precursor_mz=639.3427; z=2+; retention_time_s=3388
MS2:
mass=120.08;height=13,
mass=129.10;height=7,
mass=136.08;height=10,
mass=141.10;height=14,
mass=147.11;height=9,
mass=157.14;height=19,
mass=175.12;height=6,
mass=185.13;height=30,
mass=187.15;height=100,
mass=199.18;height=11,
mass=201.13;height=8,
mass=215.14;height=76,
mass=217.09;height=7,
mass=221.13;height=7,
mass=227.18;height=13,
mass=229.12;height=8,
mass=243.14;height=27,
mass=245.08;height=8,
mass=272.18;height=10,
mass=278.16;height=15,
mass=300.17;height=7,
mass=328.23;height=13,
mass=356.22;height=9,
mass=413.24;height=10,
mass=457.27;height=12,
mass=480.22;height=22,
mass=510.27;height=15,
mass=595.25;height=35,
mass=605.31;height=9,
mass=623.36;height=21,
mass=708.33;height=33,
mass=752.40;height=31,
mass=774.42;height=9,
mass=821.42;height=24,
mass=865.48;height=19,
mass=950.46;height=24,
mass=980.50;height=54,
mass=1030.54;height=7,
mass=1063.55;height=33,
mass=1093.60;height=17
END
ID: TLLEILN[Deamidated]SDMK
How sure: 0.99
Modifications: deamidation on N7
Molecular formula: C55H96N12O20S
Calculated monoisotopic mass: 1276.6585 Da
Precursor error: +9.7 ppm
Bond coverage: 8 of 10
Species: Leuconostoc gasicomitatum
Residues whose order the peaks leave open: T1-L2, S8-D9
Peak labels:
187.15,a2
215.14,b2
595.25,y5
708.33,y6
1063.55,y9
243.14,internal LE
950.46,y8
821.42,y7
480.22,y4
278.16,y2
227.18,internal LL
328.23,b3
457.27,b4
199.18,internal LL-CO
147.11,y1
356.22,internal LLE
201.13,internal LN[Deamidated]-CO
229.12,internal LN[Deamidated]
129.10,y1-H2O

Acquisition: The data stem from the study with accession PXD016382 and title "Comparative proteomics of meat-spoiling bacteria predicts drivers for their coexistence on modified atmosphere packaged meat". Recorded for this sample: material: bacterial cells; medium: meat simulation medium; time: exponential growth phase. The proteins underwent trypsin digestion. Recorded with HCD fragmentation (instrument: Q Exactive HF-X).